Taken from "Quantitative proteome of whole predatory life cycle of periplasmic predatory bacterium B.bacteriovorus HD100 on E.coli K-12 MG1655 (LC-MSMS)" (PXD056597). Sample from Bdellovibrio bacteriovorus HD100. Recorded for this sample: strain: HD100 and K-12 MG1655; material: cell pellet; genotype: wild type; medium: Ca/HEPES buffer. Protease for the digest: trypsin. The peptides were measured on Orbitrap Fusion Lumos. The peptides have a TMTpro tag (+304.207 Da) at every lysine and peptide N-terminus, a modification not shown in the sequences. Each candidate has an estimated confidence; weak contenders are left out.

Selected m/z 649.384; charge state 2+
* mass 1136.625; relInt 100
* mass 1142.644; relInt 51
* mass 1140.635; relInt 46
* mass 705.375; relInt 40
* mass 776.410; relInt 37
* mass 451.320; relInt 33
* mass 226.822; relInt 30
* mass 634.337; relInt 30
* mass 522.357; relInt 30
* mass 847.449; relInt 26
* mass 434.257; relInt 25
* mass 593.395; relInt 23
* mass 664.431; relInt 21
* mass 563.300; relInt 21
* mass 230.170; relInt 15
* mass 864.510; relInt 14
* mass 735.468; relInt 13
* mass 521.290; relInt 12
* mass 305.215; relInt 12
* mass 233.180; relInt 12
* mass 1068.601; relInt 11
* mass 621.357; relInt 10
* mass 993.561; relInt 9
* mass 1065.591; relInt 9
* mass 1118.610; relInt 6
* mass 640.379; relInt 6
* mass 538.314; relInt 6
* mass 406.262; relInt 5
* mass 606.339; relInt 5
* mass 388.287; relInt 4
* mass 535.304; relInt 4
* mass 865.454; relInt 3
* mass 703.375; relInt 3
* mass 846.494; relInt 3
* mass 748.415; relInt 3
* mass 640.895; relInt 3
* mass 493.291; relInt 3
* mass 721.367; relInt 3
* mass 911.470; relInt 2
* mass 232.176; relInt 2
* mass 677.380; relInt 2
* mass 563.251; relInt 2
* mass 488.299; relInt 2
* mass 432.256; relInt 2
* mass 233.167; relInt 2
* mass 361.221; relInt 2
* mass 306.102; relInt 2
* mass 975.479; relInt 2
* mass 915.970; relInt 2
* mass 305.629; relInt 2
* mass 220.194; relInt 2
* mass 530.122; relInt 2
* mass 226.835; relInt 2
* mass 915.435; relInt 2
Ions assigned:
- y1 +K, 451.32
- y2 +A, 522.36
- y3 +A, 593.40
- y4 +A, 664.43
- y5 +A, 735.47
- y6 +E, 864.51
- b1 +E, 434.26
- b2 +E, 563.30
- b3 +A, 634.34
- b4 +A, 705.38
- b5 +A, 776.41
- b6 +A, 847.45
- y6-18, 846.49
- a1, 406.26
- a2, 535.30
- a3, 606.34
- a4, 677.38
- a5, 748.42
- p-18^2+, 640.38
- whole tag, 305.22
Leading candidate: EEAAAAK
P(correct): 99%
Next best: none
Mods: only the fixed ones; Chemical formula: C44[13C]14H98N10[15N]4O18; Calculated mass: 1296.7535 Da; Matched intensity: 49%; Bond coverage: 6 of 6; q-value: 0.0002; From protein: Uncharacterized protein (Bd1796, Q6MM48); Precursor neutral mass: 1296.753 Da